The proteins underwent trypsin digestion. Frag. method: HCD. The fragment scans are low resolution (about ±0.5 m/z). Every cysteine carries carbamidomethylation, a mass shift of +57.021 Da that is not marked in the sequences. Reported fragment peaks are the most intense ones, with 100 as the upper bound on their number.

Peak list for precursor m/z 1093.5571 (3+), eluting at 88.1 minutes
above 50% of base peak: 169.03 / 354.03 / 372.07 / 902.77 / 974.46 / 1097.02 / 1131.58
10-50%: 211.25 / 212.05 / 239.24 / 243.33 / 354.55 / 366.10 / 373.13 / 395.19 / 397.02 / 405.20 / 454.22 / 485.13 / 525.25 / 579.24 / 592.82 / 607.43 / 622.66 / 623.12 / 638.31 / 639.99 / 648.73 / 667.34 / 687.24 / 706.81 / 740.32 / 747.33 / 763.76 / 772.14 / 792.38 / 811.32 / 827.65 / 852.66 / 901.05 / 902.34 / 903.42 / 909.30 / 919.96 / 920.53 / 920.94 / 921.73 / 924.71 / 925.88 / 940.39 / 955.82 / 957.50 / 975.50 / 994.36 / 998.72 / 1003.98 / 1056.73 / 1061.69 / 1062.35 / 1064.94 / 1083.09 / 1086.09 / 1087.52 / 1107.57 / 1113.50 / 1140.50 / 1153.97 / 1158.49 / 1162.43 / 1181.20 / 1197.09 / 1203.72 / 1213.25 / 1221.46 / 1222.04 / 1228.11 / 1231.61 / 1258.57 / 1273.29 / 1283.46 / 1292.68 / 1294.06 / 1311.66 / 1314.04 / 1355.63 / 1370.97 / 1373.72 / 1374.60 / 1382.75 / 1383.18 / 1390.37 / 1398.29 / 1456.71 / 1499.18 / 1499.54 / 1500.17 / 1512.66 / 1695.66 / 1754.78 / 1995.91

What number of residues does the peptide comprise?
Length: 30 residues.

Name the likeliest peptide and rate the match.
APLPNLEALHQVEIELSEHALTTDTAIHTD
Posterior probability: 99%

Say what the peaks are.
169.03 → b2
354.03 → y3-H2O
372.07 → y3
373.13 → y3 isotope
485.13 → y4
592.82 → b11++
623.12 → y17+++
706.81 → b13++
974.46 → y9
975.50 → y9 isotope
998.72 → y18++
1097.02 → b20++
1140.50 → y11-H2O
1158.49 → y11
1203.72 → b22++
1228.11 → y22-H2O++
1311.66 → b24++
1499.54 → y27++
1995.91 → y18

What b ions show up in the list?
b2, b11, b13, b20, b22 and b24.